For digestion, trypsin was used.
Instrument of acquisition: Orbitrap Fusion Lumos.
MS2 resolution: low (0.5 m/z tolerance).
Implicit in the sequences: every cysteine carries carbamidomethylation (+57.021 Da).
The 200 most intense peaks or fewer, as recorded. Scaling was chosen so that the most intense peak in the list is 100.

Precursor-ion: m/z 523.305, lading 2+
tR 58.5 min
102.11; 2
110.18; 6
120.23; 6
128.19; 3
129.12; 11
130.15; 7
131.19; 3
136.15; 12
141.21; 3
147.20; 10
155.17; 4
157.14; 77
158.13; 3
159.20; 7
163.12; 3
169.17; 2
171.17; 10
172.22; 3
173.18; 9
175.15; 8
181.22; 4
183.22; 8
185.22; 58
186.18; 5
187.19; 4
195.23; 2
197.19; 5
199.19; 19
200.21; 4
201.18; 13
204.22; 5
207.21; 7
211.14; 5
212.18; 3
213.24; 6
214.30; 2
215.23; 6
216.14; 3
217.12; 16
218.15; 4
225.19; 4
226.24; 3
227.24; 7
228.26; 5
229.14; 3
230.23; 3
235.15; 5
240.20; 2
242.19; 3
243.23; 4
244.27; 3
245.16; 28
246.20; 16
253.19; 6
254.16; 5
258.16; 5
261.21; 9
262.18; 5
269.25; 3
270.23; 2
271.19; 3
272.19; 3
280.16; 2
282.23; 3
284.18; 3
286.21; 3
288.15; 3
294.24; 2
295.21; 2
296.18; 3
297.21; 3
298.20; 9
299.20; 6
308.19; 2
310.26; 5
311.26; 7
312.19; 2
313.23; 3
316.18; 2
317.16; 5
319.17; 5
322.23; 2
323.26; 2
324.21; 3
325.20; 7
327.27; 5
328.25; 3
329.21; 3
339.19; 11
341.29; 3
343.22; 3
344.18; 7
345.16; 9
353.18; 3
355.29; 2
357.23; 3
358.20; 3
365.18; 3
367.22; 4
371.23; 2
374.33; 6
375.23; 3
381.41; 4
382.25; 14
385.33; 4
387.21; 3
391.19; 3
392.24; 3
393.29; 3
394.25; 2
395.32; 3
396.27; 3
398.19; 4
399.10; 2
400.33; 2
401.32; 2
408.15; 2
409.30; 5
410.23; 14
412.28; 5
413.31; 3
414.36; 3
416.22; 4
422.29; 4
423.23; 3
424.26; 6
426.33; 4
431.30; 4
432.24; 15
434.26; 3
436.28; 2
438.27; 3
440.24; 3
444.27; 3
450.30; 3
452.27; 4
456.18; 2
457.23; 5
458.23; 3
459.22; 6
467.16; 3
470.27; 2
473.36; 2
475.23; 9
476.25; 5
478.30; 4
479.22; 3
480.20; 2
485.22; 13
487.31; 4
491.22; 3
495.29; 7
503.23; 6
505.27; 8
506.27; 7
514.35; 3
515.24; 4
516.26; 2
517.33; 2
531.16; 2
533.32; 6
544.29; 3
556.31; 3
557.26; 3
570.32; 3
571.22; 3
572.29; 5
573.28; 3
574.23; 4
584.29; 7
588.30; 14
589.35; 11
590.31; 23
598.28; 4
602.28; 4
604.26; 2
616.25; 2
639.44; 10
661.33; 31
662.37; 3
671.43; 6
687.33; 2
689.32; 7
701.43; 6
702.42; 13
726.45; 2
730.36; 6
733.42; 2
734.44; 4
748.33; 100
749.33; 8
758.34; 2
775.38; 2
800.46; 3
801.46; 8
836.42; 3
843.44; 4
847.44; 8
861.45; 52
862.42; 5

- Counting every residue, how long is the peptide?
  10 residues.

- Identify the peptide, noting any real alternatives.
  1) ALISAGTWVK, near certain, 99%

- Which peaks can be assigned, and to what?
  129.12: y1-H2O, 147.20: y1, 157.14: a2, 185.22: b2, 246.20: y2, 280.16: b3-H2O, 298.20: b3, 367.22: b4-H2O, 432.24: y3, 533.32: y4, 590.31: y5, 661.33: y6, 662.37: y6 isotope, 748.33: y7, 749.33: y7 isotope, 861.45: y8, 862.42: y8 isotope

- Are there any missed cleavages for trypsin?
  Count: 0.